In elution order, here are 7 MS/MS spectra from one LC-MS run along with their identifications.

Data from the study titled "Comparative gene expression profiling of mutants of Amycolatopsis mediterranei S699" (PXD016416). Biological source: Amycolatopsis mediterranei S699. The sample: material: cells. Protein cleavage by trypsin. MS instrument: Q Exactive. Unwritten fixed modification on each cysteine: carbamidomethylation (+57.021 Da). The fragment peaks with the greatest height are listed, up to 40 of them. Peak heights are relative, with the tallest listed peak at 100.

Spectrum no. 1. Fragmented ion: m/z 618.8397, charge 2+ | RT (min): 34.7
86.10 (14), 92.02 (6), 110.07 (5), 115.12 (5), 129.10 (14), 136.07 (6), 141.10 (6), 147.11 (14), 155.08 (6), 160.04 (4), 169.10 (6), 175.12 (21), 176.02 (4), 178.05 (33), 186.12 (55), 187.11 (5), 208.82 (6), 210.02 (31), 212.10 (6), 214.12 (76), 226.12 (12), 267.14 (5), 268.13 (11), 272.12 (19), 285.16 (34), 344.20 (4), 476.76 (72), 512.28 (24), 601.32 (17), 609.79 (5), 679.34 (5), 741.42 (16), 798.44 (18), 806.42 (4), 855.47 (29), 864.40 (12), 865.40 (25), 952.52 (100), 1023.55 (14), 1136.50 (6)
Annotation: y1 +K at 147.11 | y8 at 741.42 | y9 +G at 798.44 | y10 +G at 855.47 | y11 +P at 952.52 | y11^2 at 476.76 | y12 +A at 1023.55 | y12^2 at 512.28 | b2 +NV at 214.12 | b3 +A at 285.16 | y1-18 at 129.10 | b3-18 at 267.14 | b3-17 at 268.13 | a2 at 186.12 | internal-AP-28 at 141.10 | internal-PG at 155.08 | internal-AP at 169.10 | internal-PGG at 212.10 | internal-APG at 226.12 | imm L/I at 86.10
Candidates, best first:
  NVAPGGPAANAGIK, good, 90%

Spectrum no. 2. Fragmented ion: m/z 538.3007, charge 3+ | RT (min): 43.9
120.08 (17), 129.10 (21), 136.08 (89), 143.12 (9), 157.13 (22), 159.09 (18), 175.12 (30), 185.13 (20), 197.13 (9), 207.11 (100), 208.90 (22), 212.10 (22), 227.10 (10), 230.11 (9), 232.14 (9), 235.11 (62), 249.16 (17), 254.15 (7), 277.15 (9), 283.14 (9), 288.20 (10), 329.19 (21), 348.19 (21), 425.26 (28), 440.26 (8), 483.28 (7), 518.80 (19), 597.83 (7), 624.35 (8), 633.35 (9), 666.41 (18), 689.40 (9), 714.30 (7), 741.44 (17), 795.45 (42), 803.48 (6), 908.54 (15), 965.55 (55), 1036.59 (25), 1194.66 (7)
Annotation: y1 +R at 175.12 | y2 +L at 288.20 | y3 +H at 425.26 | y5 +QL at 666.41 | y6 +E at 795.45 | y8 +GL at 965.55 | y8^2 at 483.28 | y9 +A at 1036.59 | y9^2 at 518.80 | y11 +GT at 1194.66 | y11^2 at 597.83 | y12^2 +A at 633.35 | b2 +AY at 235.11 | b3 +L at 348.19 | y12-18^2 at 624.35 | a2 at 207.11 | internal-LA-28 at 157.13 | internal-LA at 185.13 | internal-AGT-18 at 212.10 | internal-AGT at 230.11 | internal-YL-28 at 249.16 | internal-YL at 277.15 | imm Y at 136.08
Candidates, best first:
  AYLAGTAGLEQLHLR, firm, 99%

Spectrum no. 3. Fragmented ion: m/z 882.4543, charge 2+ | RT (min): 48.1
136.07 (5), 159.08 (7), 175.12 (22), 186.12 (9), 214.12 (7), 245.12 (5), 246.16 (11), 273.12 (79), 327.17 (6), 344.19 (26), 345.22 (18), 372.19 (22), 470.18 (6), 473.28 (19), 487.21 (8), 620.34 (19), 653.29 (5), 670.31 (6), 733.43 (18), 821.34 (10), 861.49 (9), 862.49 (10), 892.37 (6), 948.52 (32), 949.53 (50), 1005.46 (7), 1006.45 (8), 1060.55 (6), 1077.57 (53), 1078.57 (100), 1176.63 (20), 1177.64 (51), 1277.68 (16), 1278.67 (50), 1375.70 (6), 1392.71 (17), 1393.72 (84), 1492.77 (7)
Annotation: y1 +R at 175.12 | y2 +A at 246.16 | y3 +V at 345.22 | y4 +Q at 473.28 | y5 +F at 620.34 | y6 +L at 733.43 | y7 +Q at 861.49 | y8 +S at 948.52 | y9 +E at 1077.57 | y10 +V at 1176.63 | y11 +T at 1277.68 | y12 +D at 1392.71 | b2 +TG at 159.08 | b3 +N at 273.12 | b4 +V at 372.19 | b5 +D at 487.21 | y9-17 at 1060.55 | y12-17 at 1375.70 | b5-17 at 470.18 | b7-17 at 670.31 | a3 at 245.12 | a4 at 344.19 | internal-NV-28 at 186.12 | internal-NV at 214.12
Candidates, best first:
  TGNVDTVESQLFQVAR, firm, 99%

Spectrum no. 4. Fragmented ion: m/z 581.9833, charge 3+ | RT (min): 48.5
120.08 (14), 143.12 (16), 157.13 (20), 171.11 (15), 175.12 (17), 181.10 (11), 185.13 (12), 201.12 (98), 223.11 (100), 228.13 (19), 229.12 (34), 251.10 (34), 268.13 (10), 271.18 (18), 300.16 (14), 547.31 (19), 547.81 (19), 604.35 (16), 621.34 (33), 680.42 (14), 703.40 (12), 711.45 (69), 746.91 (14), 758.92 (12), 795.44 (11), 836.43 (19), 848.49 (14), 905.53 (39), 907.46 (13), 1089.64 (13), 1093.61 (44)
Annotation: y1 +R at 175.12 | y5 at 621.34 | y8 +GSA at 836.43 | y9 +A at 907.46 | y16^2 at 758.92 | b2 +GL at 171.11 | b3 +G at 228.13 | a2 at 143.12 | imm F at 120.08
Candidates, best first:
  GLGAPVGSVVAGSAAFVER, good, 90%

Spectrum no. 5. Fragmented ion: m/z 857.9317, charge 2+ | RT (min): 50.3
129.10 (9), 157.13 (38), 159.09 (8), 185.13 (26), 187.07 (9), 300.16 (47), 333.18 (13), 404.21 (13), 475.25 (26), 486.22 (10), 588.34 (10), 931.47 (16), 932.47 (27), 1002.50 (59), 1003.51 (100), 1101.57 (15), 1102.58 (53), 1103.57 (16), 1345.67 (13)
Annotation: y3 +GEK at 333.18 | y4 +A at 404.21 | y5 +A at 475.25 | y6 +L at 588.34 | y9 +DEV at 931.47 | y10 +A at 1002.50 | y11 +V at 1101.57 | b2 +AL at 185.13 | b3 +D at 300.16 | b5 +AD at 486.22 | y1-18 at 129.10 | a2 at 157.13 | internal-DA at 187.07
Candidates, best first:
  ALDADQVADEVLAAGEK, firm, 99%

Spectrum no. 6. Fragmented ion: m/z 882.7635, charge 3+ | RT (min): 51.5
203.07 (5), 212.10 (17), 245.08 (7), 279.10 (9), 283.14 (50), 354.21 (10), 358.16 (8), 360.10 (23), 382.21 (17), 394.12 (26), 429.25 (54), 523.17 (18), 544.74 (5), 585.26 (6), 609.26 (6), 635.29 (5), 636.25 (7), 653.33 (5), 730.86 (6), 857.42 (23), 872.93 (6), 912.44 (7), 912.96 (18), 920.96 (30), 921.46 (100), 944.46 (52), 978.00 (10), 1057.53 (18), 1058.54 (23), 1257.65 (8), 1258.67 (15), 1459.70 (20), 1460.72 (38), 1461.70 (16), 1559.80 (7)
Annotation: y4 at 429.25 | y6 +SH at 653.33 | y8 +GF at 857.42 | y9 +S at 944.46 | y10 +I at 1057.53 | y12 +SL at 1257.65 | y14 +SD at 1459.70 | y18^2 at 920.96 | y18-17^2 at 912.44 | internal-PNA at 283.14 | internal-DEL at 358.16 | internal-DDE at 360.10 | internal-PNAV at 382.21 | internal-YDD at 394.12 | internal-YDDE at 523.17 | y10 M+1 at 1058.54
Candidates, best first:
  AVYDDELPNAVSDSLISGFSHPGQK, good, 90%

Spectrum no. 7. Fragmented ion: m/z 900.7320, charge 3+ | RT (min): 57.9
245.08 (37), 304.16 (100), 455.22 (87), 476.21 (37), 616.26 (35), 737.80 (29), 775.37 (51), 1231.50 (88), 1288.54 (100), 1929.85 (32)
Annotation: y2 +ER at 304.16 | y4 +GD at 476.21 | y6 +WL at 775.37 | y10 at 1231.50 | y10^2 at 616.26 | y11 +G at 1288.54 | y12^2 +W at 737.80 | b2 +ED at 245.08
Candidates, best first:
  EDVWEPEEVIWGPEDDWLGDER, good, 90%